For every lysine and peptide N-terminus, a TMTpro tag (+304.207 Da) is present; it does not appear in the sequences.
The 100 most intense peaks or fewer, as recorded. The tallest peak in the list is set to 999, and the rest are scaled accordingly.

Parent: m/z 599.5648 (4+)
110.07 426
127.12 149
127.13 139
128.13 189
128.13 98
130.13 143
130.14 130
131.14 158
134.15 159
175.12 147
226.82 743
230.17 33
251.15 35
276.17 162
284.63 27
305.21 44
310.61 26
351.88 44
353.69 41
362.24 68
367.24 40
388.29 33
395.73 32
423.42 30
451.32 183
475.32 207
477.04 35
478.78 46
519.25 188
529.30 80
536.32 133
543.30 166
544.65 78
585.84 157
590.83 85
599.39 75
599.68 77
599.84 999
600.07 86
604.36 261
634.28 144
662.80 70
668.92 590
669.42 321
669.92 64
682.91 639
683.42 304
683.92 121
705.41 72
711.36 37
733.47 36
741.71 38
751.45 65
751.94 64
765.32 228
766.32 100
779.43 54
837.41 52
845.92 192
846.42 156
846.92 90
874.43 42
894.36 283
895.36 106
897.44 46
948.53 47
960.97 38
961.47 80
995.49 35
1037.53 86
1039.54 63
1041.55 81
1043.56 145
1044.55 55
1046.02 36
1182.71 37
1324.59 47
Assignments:
682.91  b10²⁺
110.07  imm. H
683.42  b10²⁺ isotope
894.36  y7
604.36  b3
765.32  y6
475.32  b2
845.92  y14²⁺
128.13  reporter
519.25  y4
276.17  y2
134.15  reporter
131.14  reporter
846.42  y14²⁺ isotope
127.12  reporter
175.12  y1
634.28  y5
130.13  reporter
127.13  reporter
536.32  b7²⁺
130.14  reporter
683.92  b10²⁺ 2nd isotope
895.36  y7 isotope
766.32  y6 isotope
128.13  reporter
846.92  y14²⁺ 2nd isotope
961.47  y16²⁺ isotope
705.41  b4
662.80  y11²⁺
362.24  b1
751.45  b11²⁺
751.94  b11²⁺ isotope
1324.59  y11
305.21  cleaved tag
367.24  internal PLR
960.97  y16²⁺
Candidates:
1. GLETPLRPPVHEMDNETR [99%]
Formula: C96[13C]7H168N28[15N]2O33S | Calculated monoisotopic mass: 2394.2286 Da | Precursor error: +0.6 ppm | Matched intensity: 53% | Bond coverage: 12 of 17 | Observed mass: 2394.230 Da | Residues the ladder does not order: P5-R7, P8-V10, N15-E16

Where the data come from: Protein digestion was performed with trypsin. MS/MS acquired on Orbitrap Fusion Lumos.